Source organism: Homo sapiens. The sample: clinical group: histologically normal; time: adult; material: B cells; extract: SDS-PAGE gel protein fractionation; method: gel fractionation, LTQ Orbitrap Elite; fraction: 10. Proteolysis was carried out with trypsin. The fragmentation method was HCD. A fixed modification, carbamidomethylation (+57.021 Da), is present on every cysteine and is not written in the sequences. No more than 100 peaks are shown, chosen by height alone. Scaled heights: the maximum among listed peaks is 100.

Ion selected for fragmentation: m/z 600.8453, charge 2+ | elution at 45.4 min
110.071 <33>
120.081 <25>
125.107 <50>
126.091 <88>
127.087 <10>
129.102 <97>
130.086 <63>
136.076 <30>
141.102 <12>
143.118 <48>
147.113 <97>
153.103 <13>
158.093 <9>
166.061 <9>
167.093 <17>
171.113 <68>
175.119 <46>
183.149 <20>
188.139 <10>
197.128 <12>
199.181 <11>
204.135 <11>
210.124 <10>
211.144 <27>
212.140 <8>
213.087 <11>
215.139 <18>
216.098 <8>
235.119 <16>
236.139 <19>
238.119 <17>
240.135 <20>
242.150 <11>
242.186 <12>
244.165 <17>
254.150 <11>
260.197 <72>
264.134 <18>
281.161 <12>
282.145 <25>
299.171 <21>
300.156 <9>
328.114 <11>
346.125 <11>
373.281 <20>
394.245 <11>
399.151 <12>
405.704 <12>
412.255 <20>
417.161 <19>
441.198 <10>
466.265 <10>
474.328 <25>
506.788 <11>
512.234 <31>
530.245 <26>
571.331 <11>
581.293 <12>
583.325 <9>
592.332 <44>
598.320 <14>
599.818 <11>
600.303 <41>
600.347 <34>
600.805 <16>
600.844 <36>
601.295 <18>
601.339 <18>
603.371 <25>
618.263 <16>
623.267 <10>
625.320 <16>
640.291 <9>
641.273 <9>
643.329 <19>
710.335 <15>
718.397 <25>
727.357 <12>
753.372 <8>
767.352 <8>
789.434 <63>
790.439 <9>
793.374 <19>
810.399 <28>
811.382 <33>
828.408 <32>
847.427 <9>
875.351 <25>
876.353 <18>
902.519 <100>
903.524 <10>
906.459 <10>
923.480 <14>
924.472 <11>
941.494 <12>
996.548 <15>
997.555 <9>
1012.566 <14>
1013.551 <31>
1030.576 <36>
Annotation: 147.11 [y1 +K]; 260.20 [y2 +L]; 373.28 [y3 +L]; 474.33 [y4 +T]; 603.37 [y5 +E]; 718.40 [y6 +D]; 789.43 [y7 +A]; 902.52 [y8 +L]; 1030.58 [y9 +Q]; 171.11 [b1 +[+42.0106]-K]; 299.17 [b2 +Q]; 412.26 [b3 +L]; 598.32 [b5 +AD]; 727.36 [b6 +E]; 828.41 [b7 +T]; 941.49 [b8 +L]; 129.10 [y1-H2O]; 130.09 [y1-NH3]; 242.19 [y2-H2O]; 1012.57 [y9-H2O]; 1013.55 [y9-NH3]; 506.79 [y9-H2O++]; 281.16 [b2-H2O]; 282.15 [b2-NH3]; 394.25 [b3-H2O]; 466.27 [b4-NH3]; 581.29 [b5-NH3]; 710.34 [b6-NH3]; 810.40 [b7-H2O]; 811.38 [b7-NH3]; 405.70 [b7-H2O++]; 923.48 [b8-H2O]; 924.47 [b8-NH3]; 143.12 [a1]; 592.33 [parent-NH3++]; 600.84 [parent++]; 197.13 [TL-H2O internal]; 215.14 [TL internal]; 242.15 [QL internal]; 300.16 [LAD internal]; 328.11 [DET-H2O internal]; 346.13 [DET internal]; 417.16 [ADET internal]; 790.44 [y7 isotope]; 903.52 [y8 isotope]
Assignment: [+42.0106]-KQLADETLLK
Confidence: firm
Formula: C53H93N13O18; Precursor mass error: -0.1 ppm; Share of listed intensity explained: 56%; Protein's organism: Homo sapiens; Neutral mass: 1199.676 Da